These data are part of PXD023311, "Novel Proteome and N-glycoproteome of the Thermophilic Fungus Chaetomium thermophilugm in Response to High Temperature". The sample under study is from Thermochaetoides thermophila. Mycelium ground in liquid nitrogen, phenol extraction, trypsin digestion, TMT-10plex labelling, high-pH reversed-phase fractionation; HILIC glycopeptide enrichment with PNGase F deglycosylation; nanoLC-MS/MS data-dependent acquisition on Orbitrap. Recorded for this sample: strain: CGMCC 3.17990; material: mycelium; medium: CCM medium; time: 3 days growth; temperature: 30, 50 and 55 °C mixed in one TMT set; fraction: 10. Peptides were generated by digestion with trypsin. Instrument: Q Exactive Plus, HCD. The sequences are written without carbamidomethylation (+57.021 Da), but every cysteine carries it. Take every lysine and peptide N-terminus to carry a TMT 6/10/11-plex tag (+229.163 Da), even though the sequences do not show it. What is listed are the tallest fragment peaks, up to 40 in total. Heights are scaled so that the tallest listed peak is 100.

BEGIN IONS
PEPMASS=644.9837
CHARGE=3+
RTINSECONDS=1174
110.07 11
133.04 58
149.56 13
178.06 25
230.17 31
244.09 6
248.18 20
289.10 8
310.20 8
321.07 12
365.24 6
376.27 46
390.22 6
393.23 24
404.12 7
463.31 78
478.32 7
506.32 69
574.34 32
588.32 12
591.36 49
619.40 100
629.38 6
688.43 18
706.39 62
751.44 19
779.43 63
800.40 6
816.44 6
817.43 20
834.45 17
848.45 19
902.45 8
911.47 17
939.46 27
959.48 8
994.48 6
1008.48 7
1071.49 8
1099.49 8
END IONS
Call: YILCCCQDQSK
Confidence in the match: 99%
Close rivals: none
Modifications: only the fixed ones | Molecular formula: C75[13C]8H135N19[15N]2O25S3 | Share of listed intensity explained: 82% | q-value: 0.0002 | Protein: Protein farnesyltransferase subunit beta (CTHT_0042280, G0SAH2) | Taxon: Chaetomium thermophilum | Neutral mass: 1931.929 Da | Stretches of unproven order: none
Fragment matches:
| m/z | ion |
|---|---|
| 619.40 | b(3) |
| 463.31 | y(2) |
| 506.32 | b(2) |
| 779.43 | b(4) |
| 706.39 | y(4) |
| 133.04 | C(cam) immonium |
| 591.36 | y(3) |
| 376.27 | y(1) |
| 574.34 | y(3)-NH3 |
| 230.17 | intact tag |
| 939.46 | b(5) |
| 393.23 | b(1) |
| 817.43 | y(5)-NH3 |
| 751.44 | a(4) |
| 911.47 | a(5) |
| 834.45 | y(5) |
| 321.07 | internal CC |
| 1071.49 | a(6) |
| 1099.49 | b(6) |
| 289.10 | internal CQ |
| 404.12 | internal CQD |
| 478.32 | a(2) |
| 244.09 | internal QD |
| 816.44 | y(5)-H2O |
| 365.24 | a(1) |
| 994.48 | y(6) |